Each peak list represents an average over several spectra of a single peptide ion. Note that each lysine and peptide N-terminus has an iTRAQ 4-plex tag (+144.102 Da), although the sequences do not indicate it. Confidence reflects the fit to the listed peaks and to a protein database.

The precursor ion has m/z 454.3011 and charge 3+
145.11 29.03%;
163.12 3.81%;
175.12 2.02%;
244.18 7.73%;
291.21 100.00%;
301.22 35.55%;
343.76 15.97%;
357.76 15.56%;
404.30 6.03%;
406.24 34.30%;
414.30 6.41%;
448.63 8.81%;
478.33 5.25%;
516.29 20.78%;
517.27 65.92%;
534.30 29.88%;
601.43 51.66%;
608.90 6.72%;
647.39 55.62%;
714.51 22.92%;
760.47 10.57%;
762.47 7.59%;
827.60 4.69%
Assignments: 145.11 is intact tag, 291.21 is y1, 301.22 is b3²⁺, 357.76 is b4²⁺, 406.24 is y2, 414.30 is b5²⁺, 448.63 is precursor-NH3³⁺, 478.33 is b6²⁺, 516.29 is y3-H2O, 517.27 is y3-NH3, 534.30 is y3, 601.43 is b3, 647.39 is y4, 714.51 is b4, 760.47 is y5, 827.60 is b5
Rank 1: KALILQDK (confidence 99%)
Mods: only the fixed ones | Calculated monoisotopic mass: 1359.8815 Da | Explained intensity: 91% | Backbone bonds with an ion: 5 of 7 | Order not shown by the fragments: K1-L3

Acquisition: Organism(s): Plasmodium falciparum. The spectra were recorded with HCD fragmentation.